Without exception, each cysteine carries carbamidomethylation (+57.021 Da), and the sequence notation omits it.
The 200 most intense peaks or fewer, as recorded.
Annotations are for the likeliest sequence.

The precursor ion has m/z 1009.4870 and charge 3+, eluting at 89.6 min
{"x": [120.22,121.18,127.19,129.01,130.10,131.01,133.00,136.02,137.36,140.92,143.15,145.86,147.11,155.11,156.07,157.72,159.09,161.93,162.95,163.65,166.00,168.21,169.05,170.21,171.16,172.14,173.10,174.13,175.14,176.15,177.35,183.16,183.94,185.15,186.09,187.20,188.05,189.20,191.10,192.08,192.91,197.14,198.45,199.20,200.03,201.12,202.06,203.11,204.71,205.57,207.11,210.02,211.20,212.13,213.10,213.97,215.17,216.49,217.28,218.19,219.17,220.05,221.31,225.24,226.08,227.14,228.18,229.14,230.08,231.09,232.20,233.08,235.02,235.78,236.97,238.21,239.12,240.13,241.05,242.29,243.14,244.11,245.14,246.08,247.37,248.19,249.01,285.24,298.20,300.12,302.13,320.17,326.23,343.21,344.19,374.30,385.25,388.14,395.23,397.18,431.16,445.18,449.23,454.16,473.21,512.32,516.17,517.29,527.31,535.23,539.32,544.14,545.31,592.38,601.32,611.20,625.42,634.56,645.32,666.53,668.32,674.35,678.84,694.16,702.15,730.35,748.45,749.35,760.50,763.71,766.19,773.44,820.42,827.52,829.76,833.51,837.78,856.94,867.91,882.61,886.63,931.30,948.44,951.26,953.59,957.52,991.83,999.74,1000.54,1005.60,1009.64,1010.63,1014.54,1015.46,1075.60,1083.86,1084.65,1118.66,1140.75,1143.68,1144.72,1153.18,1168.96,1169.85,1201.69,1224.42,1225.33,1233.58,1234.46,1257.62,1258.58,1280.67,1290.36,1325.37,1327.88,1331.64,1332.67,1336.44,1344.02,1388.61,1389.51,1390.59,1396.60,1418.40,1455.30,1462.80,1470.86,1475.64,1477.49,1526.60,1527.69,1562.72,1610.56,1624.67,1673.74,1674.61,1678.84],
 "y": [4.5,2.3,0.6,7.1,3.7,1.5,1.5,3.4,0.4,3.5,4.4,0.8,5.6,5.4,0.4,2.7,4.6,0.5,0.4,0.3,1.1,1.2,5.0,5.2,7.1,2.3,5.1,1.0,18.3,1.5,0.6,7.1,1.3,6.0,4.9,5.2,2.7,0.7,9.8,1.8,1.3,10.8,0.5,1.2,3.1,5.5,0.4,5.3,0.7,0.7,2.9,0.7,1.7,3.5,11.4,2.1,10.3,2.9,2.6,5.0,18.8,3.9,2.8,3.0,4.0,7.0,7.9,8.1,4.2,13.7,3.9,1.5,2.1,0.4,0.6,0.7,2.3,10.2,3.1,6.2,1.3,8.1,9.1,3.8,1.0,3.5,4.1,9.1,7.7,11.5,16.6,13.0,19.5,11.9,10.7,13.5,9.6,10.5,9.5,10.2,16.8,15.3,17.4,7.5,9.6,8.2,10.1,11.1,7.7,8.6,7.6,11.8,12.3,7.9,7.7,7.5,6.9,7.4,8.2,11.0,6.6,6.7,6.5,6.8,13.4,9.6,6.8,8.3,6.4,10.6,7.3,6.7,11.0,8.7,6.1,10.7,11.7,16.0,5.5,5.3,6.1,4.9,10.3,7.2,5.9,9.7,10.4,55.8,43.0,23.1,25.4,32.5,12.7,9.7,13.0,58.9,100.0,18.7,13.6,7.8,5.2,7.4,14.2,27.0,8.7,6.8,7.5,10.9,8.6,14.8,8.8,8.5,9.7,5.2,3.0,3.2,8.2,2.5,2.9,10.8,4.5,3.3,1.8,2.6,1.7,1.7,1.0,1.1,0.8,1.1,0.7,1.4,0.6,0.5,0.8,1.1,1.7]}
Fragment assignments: 175.14 y1 +R, 545.31 y5, 749.35 y7 +GF, 820.42 y8 +A, 957.52 y9 +H, 1014.54 y10 +G, 1143.68 y11 +E, 1257.62 y12 +N, 1388.61 y13 +M, 763.71 y14++ +H, 886.63 y16++ +VF, 999.74 y18++ +PE, 1083.86 y20++ +PA, 1168.96 y22++ +GL, 219.17 b2 +AF, 320.17 b3 +T, 449.23 b4 +E, 748.45 b7 +IEG, 527.31 y5-H2O, 1280.67 y24-H2O++, 201.12 b2-H2O, 302.13 b3-H2O, 431.16 b4-H2O, 730.35 b7-H2O, 191.10 a2, 120.22 immonium F, 1015.46 y10 13C, 1144.72 y11 13C, 1258.58 y12 13C, 1389.51 y13 13C
Top hit: AFTEIEGLPAPEVFHMNEGHAGFLGAER
Posterior probability: 99%
Mods: none; Molecular formula: C136H200N36O41S; Matched intensity: 27%; Bond coverage: 18 of 27; Neutral mass: 3025.439 Da

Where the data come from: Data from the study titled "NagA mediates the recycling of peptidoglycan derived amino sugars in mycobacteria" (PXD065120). The origin of the sample is Mycolicibacterium smegmatis. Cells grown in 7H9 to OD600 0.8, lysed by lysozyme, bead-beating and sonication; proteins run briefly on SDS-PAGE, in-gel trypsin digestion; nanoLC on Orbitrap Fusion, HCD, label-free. Conditions of this sample: material: whole cells; medium: Middlebrook 7H9; time: mid-exponential phase (OD600 0.8); genotype: nagA deletion mutant. The protease used was trypsin. The experiment used Orbitrap Fusion as its mass spectrometer. MS2 resolution: low (0.5 m/z tolerance).